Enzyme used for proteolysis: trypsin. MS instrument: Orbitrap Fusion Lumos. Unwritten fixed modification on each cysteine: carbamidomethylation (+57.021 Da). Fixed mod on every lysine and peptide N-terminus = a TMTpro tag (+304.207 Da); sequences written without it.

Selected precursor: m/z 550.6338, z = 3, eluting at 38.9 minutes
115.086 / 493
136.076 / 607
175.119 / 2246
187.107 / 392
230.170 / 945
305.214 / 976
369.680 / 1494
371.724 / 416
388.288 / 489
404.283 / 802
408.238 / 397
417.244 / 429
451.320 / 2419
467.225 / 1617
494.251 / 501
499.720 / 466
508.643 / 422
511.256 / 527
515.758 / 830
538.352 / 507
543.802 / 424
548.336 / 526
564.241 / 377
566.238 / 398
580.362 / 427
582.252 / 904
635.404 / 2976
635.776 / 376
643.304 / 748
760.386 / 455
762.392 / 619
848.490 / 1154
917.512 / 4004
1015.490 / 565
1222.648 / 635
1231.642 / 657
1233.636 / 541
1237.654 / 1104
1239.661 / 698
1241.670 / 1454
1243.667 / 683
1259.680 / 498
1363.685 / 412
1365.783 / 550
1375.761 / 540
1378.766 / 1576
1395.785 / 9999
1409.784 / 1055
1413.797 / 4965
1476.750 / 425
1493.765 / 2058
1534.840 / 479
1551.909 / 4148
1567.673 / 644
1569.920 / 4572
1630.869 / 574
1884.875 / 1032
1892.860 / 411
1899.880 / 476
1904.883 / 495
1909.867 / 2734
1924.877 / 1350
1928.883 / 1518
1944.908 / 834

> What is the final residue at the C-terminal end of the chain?
The residue is lysine (K).

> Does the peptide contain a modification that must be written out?
Yes (phosphorylation on S7).

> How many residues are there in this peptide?
Peptide length = 10 residues.

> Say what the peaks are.
451.32: y1+ +K, 538.35: y2+ +S, 635.40: y3+ +P, 404.28: b1+ +V, 548.34: b3+ +GS, 848.49: b6+ +SGR, 1015.49: b7+ +S[Phospho], 917.51: b7-H3PO4+, 305.21: cleaved tag

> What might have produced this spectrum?
VGSSGRS[Phospho]PSK - very high

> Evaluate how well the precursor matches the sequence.
The expected m/z is 550.6338, making the error +0.1 ppm.

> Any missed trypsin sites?
missed=1; after R6.

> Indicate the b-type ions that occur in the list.
b1, b3, b6 and b7.

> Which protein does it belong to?
Protein transport protein Sec61 subunit beta (Sec61b, Q9CQS8), residues 11 to 20.